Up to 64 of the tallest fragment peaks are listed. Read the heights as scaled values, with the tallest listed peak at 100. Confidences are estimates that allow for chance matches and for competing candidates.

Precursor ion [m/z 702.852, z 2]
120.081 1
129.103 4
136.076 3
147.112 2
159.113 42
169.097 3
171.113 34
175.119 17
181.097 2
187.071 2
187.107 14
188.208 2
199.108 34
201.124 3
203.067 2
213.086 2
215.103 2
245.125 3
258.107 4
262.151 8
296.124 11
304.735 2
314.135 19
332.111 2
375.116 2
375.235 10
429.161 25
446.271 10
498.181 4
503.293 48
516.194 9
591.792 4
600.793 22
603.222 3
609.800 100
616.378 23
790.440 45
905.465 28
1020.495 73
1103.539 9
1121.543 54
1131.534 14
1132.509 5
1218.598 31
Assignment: SVPTDDSSLGALSR
Match confidence: 99%
Other contenders: -
Modified residues: none | Formula: C57H97N17O24 | Calculated monoisotopic mass: 1403.6892 Da | Backbone bonds with an ion: 11 of 13 | Protein match: Glutamate synthase [NADPH] large chain (gltB, P96218) | Protein positions: 123-136 | Organism: Mycobacterium tuberculosis | Neutral mass: 1403.689 Da | Order not shown by the fragments: S1-V2
Matched peaks:
159.11,a2
169.10,b2-H2O
171.11,internal LG
175.12,y1
181.10,internal PT-H2O
187.11,b2
199.11,internal PT
201.12,internal SL
203.07,internal DS
245.13,y2-NH3
262.15,y2
296.12,internal PTD-H2O
314.14,internal PTD
332.11,internal TDD
375.24,y3
429.16,internal PTDD
446.27,y4
503.29,y5
516.19,internal PTDDS
600.79,y12-H2O 2+
603.22,internal PTDDSS
609.80,y12 2+
616.38,y6
790.44,y8
905.47,y9
1020.50,y10
1103.54,y11-H2O
1121.54,y11
1218.60,y12

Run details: Derived from Mycobacterium tuberculosis TBR27. The sample: material: inner membrane domain fraction; medium: Middlebrook 7H9 with OADC. The digestion used trypsin. Mass spectrometer used: Q Exactive.